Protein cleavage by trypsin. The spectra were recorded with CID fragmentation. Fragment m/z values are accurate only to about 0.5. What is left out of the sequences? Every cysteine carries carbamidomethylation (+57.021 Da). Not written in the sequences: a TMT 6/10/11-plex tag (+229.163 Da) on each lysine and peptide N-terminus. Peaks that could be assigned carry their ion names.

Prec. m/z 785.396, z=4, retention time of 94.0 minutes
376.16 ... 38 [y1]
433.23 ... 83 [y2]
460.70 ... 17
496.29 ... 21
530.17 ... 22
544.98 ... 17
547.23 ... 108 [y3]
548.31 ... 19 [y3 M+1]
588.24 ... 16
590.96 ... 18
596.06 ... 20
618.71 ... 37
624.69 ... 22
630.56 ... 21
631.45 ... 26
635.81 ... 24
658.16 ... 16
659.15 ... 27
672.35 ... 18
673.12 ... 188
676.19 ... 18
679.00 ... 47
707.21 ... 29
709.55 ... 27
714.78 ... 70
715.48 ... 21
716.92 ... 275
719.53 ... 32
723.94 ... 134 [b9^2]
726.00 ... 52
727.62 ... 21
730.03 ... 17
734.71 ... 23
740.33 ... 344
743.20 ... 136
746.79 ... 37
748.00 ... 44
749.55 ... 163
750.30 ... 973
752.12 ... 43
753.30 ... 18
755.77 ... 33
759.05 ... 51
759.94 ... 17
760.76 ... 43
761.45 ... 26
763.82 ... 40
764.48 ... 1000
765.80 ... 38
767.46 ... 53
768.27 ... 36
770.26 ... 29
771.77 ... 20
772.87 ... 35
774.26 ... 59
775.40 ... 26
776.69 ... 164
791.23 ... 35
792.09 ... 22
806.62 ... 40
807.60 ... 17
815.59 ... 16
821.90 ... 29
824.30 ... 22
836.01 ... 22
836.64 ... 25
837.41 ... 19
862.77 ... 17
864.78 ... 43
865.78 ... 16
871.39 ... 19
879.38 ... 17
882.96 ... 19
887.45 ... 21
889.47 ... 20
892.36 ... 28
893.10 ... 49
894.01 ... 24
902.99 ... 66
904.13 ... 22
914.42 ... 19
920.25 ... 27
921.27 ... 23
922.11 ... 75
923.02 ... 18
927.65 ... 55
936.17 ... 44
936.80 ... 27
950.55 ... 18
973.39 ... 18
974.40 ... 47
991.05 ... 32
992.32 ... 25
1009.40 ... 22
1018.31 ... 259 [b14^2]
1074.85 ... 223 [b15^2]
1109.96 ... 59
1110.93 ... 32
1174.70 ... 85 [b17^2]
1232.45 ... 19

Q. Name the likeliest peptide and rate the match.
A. YYFYHGLSWPQLSYIAEDENGK
Confidence: 0.99
Also possible: none

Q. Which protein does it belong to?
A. N-alpha-acetyltransferase 10 (Naa10, Q9QY36), residues 30 to 51 (shared; other genes: 1).

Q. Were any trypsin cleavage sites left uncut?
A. Missed sites: 0.

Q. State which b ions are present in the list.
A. b9, b14, b15 and b17.